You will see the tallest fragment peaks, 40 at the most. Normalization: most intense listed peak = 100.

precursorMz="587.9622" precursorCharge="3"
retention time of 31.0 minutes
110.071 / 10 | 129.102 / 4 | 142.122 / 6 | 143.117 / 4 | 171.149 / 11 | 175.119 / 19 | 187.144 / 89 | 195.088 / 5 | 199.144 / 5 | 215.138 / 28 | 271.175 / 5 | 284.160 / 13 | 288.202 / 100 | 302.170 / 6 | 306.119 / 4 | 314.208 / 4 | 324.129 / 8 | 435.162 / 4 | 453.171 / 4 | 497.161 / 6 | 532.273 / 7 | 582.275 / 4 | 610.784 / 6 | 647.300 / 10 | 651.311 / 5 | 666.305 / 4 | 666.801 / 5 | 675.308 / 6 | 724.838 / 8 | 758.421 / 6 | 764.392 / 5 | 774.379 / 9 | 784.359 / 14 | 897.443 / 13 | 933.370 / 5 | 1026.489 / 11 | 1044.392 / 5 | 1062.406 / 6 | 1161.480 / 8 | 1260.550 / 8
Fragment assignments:
* 175.119 = y1
* 288.202 = y2
* 532.273 = y4
* 647.300 = y5
* 784.359 = y6
* 897.443 = y7
* 1026.489 = y8
* 582.275 = y9^2+
* 610.784 = y10^2+
* 675.308 = y11^2+
* 724.838 = y12^2+
* 774.379 = y13^2+
* 215.138 = b2
* 314.208 = b3
* 271.175 = y2-17
* 666.305 = y11-18^2+
* 666.801 = y11-17^2+
* 187.144 = a2
* 171.149 = int VV-28
* 195.088 = int GH
* 199.144 = int VV
* 306.119 = int EGH-18
* 324.129 = int EGH
* 453.171 = int EGHE
* 497.161 = int HDED
* 110.071 = imm H
Possible sequences:
* TIVVEGHELHDEDIR - 99%
PTMs: none | Molecular formula: C75H120N22O27 | Bonds covered: 12 of 14 | Species: Homo sapiens | Measured neutral mass: 1760.865 Da | Stretches of unproven order: T1-I2, E12-D13

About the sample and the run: The analysed material came from Homo sapiens. Ion dissociation was performed by HCD.